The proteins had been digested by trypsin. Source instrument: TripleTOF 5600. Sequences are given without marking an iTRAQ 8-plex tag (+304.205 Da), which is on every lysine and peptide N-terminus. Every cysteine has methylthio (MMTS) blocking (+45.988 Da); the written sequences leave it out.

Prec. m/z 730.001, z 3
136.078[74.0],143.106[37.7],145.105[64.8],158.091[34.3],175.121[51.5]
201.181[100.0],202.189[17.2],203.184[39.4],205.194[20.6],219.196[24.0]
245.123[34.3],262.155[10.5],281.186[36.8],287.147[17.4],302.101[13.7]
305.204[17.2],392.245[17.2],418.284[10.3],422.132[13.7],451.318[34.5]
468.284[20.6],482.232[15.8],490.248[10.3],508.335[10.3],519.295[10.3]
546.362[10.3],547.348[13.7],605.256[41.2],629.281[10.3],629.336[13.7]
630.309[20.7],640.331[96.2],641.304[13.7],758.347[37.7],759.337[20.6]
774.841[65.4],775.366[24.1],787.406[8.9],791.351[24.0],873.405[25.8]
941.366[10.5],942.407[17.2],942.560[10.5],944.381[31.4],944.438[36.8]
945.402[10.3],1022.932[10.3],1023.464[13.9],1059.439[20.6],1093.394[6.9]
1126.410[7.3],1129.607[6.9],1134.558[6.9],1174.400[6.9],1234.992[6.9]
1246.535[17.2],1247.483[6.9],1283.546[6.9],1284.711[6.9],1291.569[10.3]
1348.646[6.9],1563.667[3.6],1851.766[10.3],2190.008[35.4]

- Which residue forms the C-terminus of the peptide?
  R = arginine.

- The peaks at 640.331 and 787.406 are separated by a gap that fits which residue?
  Difference 147.075, in line with phenylalanine (F) (residue mass 147.068).

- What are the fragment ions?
  y1 +R = 175.12, y2 +S = 262.16, y4 +GY = 482.23, y6 +EF = 758.35, y8 +AD = 944.44, y9 +D = 1059.44, y13(2+) = 774.84, b1 +Y = 468.28, b3 +GD = 640.33, b4 +F = 787.41, y1-NH3 = 158.09, y2-NH3 = 245.12, b13-H2O(2+) = 873.41, internal ADD = 302.10, internal DFRA = 490.25, immonium Y = 136.08

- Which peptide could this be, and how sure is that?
  YGDFRADDADEFGYSR
Confidence in the match: almost certain
Other candidates: none

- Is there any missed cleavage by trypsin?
  1 missed, following R5.

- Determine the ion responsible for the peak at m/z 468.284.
  m/z 468.284, ion b1, the first residue (Y), charge 1+.

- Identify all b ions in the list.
  b1, b3 and b4.